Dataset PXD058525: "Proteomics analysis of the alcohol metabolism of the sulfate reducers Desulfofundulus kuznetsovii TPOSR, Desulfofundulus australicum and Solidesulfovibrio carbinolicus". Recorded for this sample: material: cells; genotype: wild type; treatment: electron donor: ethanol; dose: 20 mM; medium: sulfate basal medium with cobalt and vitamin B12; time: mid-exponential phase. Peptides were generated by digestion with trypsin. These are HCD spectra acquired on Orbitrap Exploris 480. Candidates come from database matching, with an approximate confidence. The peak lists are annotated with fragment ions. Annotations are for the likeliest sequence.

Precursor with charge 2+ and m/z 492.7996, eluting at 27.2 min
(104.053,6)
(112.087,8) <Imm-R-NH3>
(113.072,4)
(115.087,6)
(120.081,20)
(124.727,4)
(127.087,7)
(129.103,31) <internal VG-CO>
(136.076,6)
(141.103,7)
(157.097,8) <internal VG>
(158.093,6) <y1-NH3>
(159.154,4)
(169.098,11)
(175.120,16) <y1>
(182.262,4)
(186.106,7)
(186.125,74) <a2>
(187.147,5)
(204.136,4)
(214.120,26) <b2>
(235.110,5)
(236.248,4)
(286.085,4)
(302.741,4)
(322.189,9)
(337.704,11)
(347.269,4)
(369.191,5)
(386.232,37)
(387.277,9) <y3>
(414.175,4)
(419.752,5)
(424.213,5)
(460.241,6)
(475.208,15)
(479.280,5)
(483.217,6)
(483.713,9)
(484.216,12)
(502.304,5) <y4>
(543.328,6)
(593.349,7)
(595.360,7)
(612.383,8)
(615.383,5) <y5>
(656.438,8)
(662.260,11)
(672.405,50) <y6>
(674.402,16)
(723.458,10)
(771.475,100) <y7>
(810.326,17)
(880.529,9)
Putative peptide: NVVGLDLVR
P(correct): 99%
Other contenders: nothing close
Monoisotopic mass: 983.5764 Da; Error: +8.4 ppm; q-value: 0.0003; Source protein: FAD/FMN-containing dehydrogenase (C3Y92_16720, A0A4P6HTL0); Neutral mass: 983.585 Da; Order not shown by the fragments: N1-V2, L7-V8